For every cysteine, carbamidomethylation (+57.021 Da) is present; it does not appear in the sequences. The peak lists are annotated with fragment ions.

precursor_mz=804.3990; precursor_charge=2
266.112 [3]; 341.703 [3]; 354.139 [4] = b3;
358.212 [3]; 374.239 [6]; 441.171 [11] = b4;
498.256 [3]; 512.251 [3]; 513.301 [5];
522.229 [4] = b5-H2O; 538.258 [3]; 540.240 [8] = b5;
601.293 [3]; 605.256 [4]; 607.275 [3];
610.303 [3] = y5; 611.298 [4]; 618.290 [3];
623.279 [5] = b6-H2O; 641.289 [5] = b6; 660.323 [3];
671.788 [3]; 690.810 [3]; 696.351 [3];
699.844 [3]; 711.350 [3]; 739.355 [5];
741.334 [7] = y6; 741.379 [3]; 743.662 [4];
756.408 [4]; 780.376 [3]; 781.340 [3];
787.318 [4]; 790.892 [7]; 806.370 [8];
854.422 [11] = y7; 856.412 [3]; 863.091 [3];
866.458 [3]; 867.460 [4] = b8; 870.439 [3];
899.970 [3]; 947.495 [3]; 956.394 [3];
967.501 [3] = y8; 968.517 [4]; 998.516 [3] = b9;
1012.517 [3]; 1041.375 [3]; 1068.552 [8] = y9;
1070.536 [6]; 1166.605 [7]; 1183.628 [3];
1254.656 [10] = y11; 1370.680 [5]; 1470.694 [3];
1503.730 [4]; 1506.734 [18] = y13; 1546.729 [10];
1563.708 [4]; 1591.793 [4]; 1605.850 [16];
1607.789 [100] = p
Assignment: THDSVTILMFNSSR
Estimated confidence: near certain
Also possible: -
PTMs: none
Formula: C68H110N20O23S
Theoretical neutral mass: 1606.7773 Da
Error: +3.8 ppm
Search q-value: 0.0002
Source protein: Uridine diphosphate glucose pyrophosphatase NUDT14 (Nudt14, Q9D142)
Position in protein: 39-52
Taxon: Mus musculus
Precursor neutral mass: 1606.783 Da
Stretches of unproven order: H2-D3, F10-R14

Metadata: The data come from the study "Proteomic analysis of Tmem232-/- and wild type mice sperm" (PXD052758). Taxonomy: Mus musculus. Experimental condition: material: sperm from caudal epididymis; time: 8 weeks old; multiplexed genotypes: Tmem232 knockout and wild type. Proteolysis was carried out with trypsin. Recorded on timsTOF Pro. Multiply charged fragments may be listed at their singly charged m/z, since the data were charge-deconvoluted.